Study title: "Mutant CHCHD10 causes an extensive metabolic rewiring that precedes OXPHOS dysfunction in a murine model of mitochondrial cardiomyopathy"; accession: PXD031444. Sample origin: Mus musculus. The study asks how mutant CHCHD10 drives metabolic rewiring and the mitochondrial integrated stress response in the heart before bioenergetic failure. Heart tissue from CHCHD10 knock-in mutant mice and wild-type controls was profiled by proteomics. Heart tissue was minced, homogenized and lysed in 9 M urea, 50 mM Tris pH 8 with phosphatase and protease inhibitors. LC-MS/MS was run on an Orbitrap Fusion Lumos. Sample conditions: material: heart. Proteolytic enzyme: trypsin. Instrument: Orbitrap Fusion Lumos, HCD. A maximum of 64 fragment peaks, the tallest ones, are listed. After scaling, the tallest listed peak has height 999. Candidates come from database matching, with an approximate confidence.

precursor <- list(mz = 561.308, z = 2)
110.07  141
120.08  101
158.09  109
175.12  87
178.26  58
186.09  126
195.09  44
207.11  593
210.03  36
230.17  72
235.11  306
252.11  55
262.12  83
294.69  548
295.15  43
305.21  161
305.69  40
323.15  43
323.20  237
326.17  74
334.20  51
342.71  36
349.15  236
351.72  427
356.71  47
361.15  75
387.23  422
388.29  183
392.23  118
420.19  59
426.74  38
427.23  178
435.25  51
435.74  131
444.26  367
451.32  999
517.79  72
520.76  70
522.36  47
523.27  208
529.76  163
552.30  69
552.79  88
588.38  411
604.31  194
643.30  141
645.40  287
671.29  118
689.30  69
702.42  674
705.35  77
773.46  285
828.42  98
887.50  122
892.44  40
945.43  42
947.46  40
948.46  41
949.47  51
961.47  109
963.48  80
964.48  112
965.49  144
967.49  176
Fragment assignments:
| m/z | ion |
|---|---|
| 451.32 | y1 |
| 588.38 | y2 |
| 645.40 | y3 |
| 702.42 | y4 |
| 351.72 | y4^2 |
| 773.46 | y5 |
| 387.23 | y5^2 |
| 887.50 | y6 |
| 444.26 | y6^2 |
| 517.79 | y7^2 |
| 235.11 | b2 |
| 349.15 | b3 |
| 420.19 | b4 |
| 671.29 | b7 |
| 435.74 | y6-NH3^2 |
| 207.11 | a2 |
| 643.30 | a7 |
| 552.30 | prec-H2O^2 |
| 552.79 | prec-NH3^2 |
| 158.09 | internal NA-CO |
| 186.09 | internal NA |
| 195.09 | internal GH |
| 252.11 | internal GGH |
| 262.12 | internal FN |
| 323.15 | internal AGGH |
| 110.07 | immonium H |
| 120.08 | immonium F |
| 305.21 | cleaved tag |
Putative IDs:
* SFNAGGHK[TMTpro] (confidence 0.99)
Modifications: a TMTpro tag on K8 | Chemical formula: C43[13C]7H77N13[15N]2O14 | Cleavages seen: 7 of 7 | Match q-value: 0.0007 | From protein: Non-selective voltage-gated ion channel VDAC2 (Vdac2, Q60930) | Protein positions: 279-286